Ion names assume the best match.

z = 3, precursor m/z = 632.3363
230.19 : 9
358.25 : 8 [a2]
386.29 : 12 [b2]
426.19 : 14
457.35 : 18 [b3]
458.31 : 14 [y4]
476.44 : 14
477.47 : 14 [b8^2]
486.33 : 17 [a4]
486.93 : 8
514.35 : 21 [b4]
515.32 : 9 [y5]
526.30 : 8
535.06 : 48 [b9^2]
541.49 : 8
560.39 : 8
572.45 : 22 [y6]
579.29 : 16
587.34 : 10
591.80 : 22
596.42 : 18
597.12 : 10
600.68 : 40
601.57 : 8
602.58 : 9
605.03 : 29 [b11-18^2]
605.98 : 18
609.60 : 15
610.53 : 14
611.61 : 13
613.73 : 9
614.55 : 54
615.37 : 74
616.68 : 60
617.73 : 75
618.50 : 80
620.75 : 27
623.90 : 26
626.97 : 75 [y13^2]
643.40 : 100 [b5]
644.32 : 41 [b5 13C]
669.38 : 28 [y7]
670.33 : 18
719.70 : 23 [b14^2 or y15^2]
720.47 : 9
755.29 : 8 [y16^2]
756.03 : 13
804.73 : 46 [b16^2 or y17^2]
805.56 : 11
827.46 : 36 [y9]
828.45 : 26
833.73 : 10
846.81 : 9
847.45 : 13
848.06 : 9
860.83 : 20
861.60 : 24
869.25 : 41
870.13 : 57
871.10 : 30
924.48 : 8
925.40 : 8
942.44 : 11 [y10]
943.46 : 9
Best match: [TMT6plex]-GVAGEPGRDGTPGGP[Oxidation]GIR
Probability correct: 70%
Close rivals: another sequence or form (30%)

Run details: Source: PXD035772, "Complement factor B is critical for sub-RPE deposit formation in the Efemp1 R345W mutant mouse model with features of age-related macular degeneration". Source species: Mus musculus. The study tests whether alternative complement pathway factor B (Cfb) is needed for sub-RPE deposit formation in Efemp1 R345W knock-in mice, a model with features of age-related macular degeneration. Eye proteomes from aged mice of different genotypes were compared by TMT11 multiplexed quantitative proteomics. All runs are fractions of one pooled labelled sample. Proteins were digested with trypsin. For these measurements the instrument was Orbitrap Fusion Lumos and fragmentation was done by CID. Low-resolution MS/MS; allow 0.5 m/z on fragment masses.